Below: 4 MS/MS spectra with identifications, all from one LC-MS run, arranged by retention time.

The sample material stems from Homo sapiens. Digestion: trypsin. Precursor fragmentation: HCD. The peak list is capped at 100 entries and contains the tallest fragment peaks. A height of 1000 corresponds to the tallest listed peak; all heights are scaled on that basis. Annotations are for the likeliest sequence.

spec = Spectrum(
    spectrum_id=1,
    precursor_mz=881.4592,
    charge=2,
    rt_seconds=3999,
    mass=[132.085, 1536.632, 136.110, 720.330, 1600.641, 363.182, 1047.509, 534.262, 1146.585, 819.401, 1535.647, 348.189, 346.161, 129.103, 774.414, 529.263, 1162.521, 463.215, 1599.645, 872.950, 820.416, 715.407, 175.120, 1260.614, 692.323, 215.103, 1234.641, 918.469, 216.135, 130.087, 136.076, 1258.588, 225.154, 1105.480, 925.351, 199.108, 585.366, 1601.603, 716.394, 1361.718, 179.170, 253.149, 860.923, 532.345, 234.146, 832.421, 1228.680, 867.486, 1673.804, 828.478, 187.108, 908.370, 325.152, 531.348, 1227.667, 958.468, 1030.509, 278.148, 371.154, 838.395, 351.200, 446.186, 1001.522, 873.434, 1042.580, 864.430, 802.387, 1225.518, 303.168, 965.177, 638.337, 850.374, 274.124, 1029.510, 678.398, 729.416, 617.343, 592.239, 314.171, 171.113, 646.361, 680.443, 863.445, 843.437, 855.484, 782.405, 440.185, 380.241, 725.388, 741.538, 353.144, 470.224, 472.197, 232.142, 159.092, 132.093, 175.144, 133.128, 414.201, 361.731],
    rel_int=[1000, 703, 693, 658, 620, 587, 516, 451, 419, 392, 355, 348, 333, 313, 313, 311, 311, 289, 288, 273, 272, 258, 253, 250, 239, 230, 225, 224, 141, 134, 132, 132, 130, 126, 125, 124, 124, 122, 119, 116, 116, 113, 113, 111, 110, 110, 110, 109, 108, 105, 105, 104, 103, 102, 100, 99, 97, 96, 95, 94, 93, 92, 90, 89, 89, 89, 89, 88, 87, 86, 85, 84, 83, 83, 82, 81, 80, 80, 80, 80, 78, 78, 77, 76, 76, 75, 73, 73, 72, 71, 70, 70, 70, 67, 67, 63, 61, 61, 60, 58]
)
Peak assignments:
m/z 720.33: y6
m/z 1047.51: y9
m/z 534.26: y5
m/z 1146.59: y10
m/z 819.40: y7
m/z 348.19: y3
m/z 129.10: y1-H2O
m/z 774.41: y14 2+
m/z 463.22: y4
m/z 872.95: precursor-NH3 2+
m/z 715.41: b7
m/z 215.10: b2
m/z 918.47: y8
m/z 216.14: y2-H2O
m/z 130.09: y1-NH3
m/z 1361.72: y12
m/z 234.15: y2
m/z 1228.68: b11
m/z 187.11: a2
m/z 1030.51: y9-H2O isotope
m/z 446.19: y4-NH3
m/z 1042.58: b10
m/z 802.39: y7-NH3
m/z 303.17: SSK internal
m/z 1029.51: y9-H2O
m/z 314.17: b3
m/z 470.22: b5-H2O
m/z 159.09: immonium W
Shortlist:
  VDVSSKVEVVWADNSK (99%)

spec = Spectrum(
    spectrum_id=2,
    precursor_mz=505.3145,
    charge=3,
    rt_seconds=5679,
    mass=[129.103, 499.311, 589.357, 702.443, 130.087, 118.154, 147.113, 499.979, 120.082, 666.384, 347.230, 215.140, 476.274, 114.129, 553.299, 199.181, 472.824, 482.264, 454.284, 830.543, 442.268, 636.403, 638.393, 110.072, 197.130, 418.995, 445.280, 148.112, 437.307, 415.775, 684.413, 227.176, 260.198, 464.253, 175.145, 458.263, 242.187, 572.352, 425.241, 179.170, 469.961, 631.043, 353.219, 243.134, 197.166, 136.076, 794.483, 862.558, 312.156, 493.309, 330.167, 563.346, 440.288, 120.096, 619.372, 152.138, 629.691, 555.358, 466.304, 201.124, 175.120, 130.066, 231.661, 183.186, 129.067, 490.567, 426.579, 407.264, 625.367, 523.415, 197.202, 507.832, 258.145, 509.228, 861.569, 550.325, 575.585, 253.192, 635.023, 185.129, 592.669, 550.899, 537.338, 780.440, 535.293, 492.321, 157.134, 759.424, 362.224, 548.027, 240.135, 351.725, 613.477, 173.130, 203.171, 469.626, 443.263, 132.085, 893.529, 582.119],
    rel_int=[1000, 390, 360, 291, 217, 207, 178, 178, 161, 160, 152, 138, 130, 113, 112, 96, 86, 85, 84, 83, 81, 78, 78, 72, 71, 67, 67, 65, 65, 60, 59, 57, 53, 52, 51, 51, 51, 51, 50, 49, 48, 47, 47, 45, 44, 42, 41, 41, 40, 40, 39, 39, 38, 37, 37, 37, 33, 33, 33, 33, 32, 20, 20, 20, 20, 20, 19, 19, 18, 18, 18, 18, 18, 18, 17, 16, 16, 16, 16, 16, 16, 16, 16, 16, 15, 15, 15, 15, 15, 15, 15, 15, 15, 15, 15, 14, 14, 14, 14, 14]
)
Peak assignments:
m/z 129.10: y1-H2O
m/z 499.31: precursor-H2O 3+
m/z 589.36: y5
m/z 702.44: y6
m/z 130.09: y1-NH3
m/z 147.11: y1
m/z 666.38: b6-H2O
m/z 347.23: y3
m/z 215.14: a2
m/z 476.27: y4
m/z 553.30: b5-H2O
m/z 199.18: IL-CO internal
m/z 482.26: b4-H2O
m/z 454.28: b8-H2O 2+
m/z 830.54: y7
m/z 442.27: LKEA internal
m/z 636.40: y11 2+
m/z 415.78: y7 2+
m/z 684.41: b12 2+
m/z 227.18: IL internal
m/z 260.20: y2
m/z 458.26: y4-H2O
m/z 242.19: y2-H2O
m/z 572.35: y10 2+
m/z 353.22: b3-H2O
m/z 243.13: b2
m/z 794.48: b7-H2O
m/z 312.16: LES-H2O internal
m/z 330.17: LES internal
m/z 563.35: y10-H2O 2+
m/z 201.12: SL internal
m/z 407.26: y7-NH3 2+
m/z 507.83: y9 2+
m/z 258.15: KE internal
m/z 185.13: AI internal
m/z 157.13: AI-CO internal
m/z 240.14: KE-H2O internal
m/z 351.73: y6 2+
m/z 173.13: SL-CO internal
Shortlist:
  ELKEAIKILESLK (99%)

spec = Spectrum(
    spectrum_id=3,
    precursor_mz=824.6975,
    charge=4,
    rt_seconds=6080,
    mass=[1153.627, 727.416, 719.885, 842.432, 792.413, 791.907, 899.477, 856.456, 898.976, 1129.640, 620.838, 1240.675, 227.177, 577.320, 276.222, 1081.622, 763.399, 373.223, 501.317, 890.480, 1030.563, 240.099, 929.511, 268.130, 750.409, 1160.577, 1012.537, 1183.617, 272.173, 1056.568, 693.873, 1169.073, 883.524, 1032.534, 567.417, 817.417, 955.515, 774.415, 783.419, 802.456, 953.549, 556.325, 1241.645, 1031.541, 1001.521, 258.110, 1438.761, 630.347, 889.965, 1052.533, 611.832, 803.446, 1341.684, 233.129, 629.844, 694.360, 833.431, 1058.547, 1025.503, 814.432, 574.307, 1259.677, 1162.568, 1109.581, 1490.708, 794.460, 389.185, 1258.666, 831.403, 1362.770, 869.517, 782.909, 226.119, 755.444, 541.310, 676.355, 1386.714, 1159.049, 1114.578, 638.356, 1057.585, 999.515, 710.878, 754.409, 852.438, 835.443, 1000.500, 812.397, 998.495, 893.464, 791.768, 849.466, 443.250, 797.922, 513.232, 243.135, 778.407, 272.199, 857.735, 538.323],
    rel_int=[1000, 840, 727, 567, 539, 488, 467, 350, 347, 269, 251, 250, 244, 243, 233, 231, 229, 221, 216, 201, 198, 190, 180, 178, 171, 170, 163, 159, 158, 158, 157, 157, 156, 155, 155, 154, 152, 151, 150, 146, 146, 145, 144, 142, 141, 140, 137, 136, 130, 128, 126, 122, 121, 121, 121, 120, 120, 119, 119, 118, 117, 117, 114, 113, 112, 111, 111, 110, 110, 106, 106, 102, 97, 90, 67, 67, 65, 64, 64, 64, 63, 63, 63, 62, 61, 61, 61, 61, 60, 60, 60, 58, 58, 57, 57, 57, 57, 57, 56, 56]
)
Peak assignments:
m/z 1153.63: y10
m/z 727.42: y6
m/z 719.89: y13 2+
m/z 842.43: y16 2+
m/z 792.41: y15 2+ isotope
m/z 791.91: y15 2+
m/z 899.48: y17 2+ isotope
m/z 856.46: y7
m/z 898.98: y17 2+
m/z 1129.64: b10
m/z 620.84: y11 2+
m/z 1240.68: y11
m/z 227.18: b2
m/z 577.32: y10 2+
m/z 763.40: y14 2+
m/z 373.22: y3
m/z 501.32: y4
m/z 1030.56: b9
m/z 240.10: EQ-H2O internal
m/z 929.51: b8
m/z 750.41: b13 2+
m/z 1012.54: b9-H2O
m/z 1056.57: y9
m/z 693.87: b12 2+
m/z 955.52: y8
m/z 556.33: b5
m/z 1241.65: b11-NH3
m/z 258.11: EQ internal
m/z 1438.76: y13
m/z 630.35: y5
m/z 889.97: y17-H2O 2+
m/z 611.83: y11-H2O 2+
m/z 1341.68: y12
m/z 629.84: b11 2+
m/z 833.43: y23 3+
m/z 1259.68: b11 isotope
m/z 1258.67: b11
m/z 782.91: y15-H2O 2+
m/z 1386.71: b12
m/z 710.88: y13-H2O 2+
m/z 443.25: b4
m/z 243.14: LE internal
m/z 538.32: b5-H2O
Shortlist:
  ILESLKNMTVEQLLTGSPTSPTVEPEKPTR (99%)

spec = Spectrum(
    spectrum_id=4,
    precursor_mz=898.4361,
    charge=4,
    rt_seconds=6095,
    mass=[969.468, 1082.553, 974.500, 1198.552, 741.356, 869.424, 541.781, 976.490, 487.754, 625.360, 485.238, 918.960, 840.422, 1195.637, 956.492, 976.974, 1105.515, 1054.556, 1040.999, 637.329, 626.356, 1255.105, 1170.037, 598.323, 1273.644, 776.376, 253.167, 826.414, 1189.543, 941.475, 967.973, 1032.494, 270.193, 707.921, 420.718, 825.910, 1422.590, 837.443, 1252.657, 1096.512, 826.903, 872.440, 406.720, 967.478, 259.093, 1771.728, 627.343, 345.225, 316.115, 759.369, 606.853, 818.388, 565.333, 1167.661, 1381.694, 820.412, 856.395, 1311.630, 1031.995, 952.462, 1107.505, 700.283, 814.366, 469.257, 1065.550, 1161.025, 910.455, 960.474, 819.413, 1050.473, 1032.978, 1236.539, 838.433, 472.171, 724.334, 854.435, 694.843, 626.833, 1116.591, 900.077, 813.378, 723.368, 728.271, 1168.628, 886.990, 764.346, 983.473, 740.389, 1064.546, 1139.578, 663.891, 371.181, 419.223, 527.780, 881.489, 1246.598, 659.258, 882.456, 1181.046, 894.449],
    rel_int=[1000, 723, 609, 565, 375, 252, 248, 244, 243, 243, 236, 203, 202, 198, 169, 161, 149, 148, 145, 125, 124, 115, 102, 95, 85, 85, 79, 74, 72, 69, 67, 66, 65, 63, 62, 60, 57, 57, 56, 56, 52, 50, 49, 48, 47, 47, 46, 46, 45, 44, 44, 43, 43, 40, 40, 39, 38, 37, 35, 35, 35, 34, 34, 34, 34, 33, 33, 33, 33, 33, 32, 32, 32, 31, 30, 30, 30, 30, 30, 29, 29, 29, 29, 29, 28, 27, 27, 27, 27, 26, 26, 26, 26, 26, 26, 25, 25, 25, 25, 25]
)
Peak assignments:
m/z 969.47: b9
m/z 1082.55: b10
m/z 974.50: y7
m/z 1198.55: y20 2+
m/z 741.36: b7
m/z 869.42: y14 2+
m/z 541.78: b10 2+
m/z 487.75: y7 2+
m/z 625.36: y4
m/z 485.24: b9 2+
m/z 918.96: y15 2+
m/z 840.42: b8
m/z 1195.64: b11
m/z 956.49: y7-H2O
m/z 1105.52: y18 2+
m/z 1054.56: a10
m/z 1041.00: y17 2+
m/z 637.33: y10 2+
m/z 1170.04: y19 2+
m/z 598.32: b11 2+
m/z 1273.64: y10
m/z 776.38: y12 2+
m/z 253.17: b2-NH3
m/z 826.41: y13 2+ isotope
m/z 1189.54: y20-H2O 2+
m/z 941.48: a9
m/z 1032.49: y17-H2O 2+ isotope
m/z 270.19: b2
m/z 420.72: b8 2+
m/z 825.91: y13 2+
m/z 837.44: y6
m/z 1252.66: b12
m/z 1096.51: y18-H2O 2+
m/z 259.09: EE internal
m/z 316.12: GEE internal
m/z 1381.69: b13
m/z 820.41: y6-NH3
m/z 1311.63: y22 2+
m/z 1032.00: y17-H2O 2+
m/z 1065.55: b10-H2O isotope
m/z 1161.03: y19-H2O 2+
m/z 910.46: y15-NH3 2+
m/z 472.17: PSGDD internal
m/z 724.33: b7-NH3
m/z 694.84: y11 2+
m/z 626.83: b12 2+
m/z 740.39: y5
m/z 1064.55: b10-H2O
m/z 371.18: b7 2+
m/z 419.22: y6 2+
Shortlist:
  LRPSGDDVELIGEEEDVSVYDIADHPDFRFR (99%)